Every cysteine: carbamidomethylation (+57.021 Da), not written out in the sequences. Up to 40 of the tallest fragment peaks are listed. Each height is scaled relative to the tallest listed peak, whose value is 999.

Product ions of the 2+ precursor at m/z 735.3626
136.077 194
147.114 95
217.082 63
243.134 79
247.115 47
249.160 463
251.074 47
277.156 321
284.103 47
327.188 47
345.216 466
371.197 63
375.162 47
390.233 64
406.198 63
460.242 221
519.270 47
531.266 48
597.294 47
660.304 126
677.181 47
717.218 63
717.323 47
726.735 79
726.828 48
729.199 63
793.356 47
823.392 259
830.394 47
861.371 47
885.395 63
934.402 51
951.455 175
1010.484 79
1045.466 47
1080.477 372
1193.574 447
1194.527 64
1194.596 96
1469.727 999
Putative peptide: LYIEQYEADPTK, 99%
Mods: none; Precursor error: +1.4 ppm; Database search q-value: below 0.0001; Order taken from the database: L1-Y2, Y6-A8, P10-T11
Ion assignments: Imm-Y (136.077), y1 (147.114), int(IE) (243.134), a2 (249.160), b2 (277.156), y3 (345.216), int(IEQ) (371.197), b3 (390.233), int(YIE) (406.198), y4 (460.242), y10(2+) (597.294), y7 (823.392), y8-17 (934.402), y8 (951.455), b8 (1010.484), y9 (1080.477), y10 (1193.574), prec (1469.727)

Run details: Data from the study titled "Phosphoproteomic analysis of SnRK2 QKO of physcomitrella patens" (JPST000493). The study looks for phosphoproteins that act downstream of SnRK2 protein kinases in abscisic acid (ABA) signalling in the moss Physcomitrella patens. Phosphoproteomes of a SnRK2 quadruple knockout mutant were measured by label-free LC-MS/MS, presumably alongside wild type. Conditions of this sample: organism: Physcomitrella patens. The proteins underwent trypsin digestion. MS/MS acquired on TripleTOF 5600.